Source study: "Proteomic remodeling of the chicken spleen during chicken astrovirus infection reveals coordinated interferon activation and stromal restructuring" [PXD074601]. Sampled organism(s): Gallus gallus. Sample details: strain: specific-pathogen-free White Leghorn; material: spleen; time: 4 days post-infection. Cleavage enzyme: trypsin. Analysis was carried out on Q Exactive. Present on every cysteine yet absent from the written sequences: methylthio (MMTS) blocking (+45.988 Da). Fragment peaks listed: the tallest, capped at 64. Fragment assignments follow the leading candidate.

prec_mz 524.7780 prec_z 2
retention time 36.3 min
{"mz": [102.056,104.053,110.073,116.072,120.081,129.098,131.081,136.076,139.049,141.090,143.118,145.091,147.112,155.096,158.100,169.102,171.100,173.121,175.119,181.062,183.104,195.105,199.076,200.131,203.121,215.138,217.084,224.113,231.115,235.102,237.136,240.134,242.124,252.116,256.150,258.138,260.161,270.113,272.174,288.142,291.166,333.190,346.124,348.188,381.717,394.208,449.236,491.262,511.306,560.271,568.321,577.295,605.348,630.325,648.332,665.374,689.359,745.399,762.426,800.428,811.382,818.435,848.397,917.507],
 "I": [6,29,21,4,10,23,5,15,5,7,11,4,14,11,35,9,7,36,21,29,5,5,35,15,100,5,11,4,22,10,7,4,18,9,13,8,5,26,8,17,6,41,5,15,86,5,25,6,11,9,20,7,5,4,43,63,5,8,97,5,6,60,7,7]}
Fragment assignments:
- 147.112: y1+
- 291.166: y3+
- 348.188: y4+
- 449.236: y5+
- 577.295: y6+
- 648.332: y7+
- 818.435: y9+
- 917.507: y10+
- 231.115: b2+
- 560.271: y6-NH3+
- 630.325: y7-H2O+
- 800.428: y9-H2O+
- 203.121: a2+
- 104.053: immonium M
Peptide: MVGIAQTGSGK
Reliability: 99%
Calculated monoisotopic mass: 1047.5383 Da
Explained intensity: 29%
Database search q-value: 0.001
Protein's organism: Gallus gallus
Precursor neutral mass: 1047.541 Da
Residues the ladder does not order: G3-I4, S9-G10